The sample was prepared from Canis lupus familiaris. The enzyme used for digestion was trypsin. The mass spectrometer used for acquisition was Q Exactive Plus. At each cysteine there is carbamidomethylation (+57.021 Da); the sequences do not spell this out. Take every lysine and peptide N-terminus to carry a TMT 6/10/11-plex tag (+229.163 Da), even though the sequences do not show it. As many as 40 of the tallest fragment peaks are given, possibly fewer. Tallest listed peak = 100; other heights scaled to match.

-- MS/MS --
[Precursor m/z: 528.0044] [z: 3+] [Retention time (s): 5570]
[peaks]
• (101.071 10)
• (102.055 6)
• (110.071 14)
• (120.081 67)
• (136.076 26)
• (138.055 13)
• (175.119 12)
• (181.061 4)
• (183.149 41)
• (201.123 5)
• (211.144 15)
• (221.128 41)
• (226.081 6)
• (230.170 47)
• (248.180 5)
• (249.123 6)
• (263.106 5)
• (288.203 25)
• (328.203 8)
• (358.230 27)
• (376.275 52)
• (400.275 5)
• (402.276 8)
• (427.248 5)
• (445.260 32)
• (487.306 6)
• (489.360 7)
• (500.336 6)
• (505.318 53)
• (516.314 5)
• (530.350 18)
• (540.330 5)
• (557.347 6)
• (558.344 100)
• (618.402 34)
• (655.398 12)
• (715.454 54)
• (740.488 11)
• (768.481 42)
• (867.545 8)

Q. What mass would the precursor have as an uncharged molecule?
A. Take the m/z, subtract 1.00728, multiply what remains by 3, and you get 1580.991 Da.

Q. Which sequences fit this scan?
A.
  GASLPIVPLEK, probability 99%

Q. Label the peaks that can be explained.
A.
558.344	b4
715.454	y4
505.318	y2
376.275	y1
230.170	cleaved tag
768.481	b6
183.149	LP-CO internal
618.402	y3
445.260	b3
358.230	b2
530.350	a4
211.144	LP internal
655.398	b5
740.488	a6
867.545	b7
102.055	imm E
487.306	y2-H2O
201.123	SL internal
427.248	b3-H2O
540.330	b4-H2O

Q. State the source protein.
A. Complement C1s subcomponent (C1S, A0A8I3PUL5), residues 591 to 601 (other genes whose proteins hold it: 1).

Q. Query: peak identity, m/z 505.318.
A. For m/z 505.318, the assignment is y2: the last 2 residues (EK), charge 1+.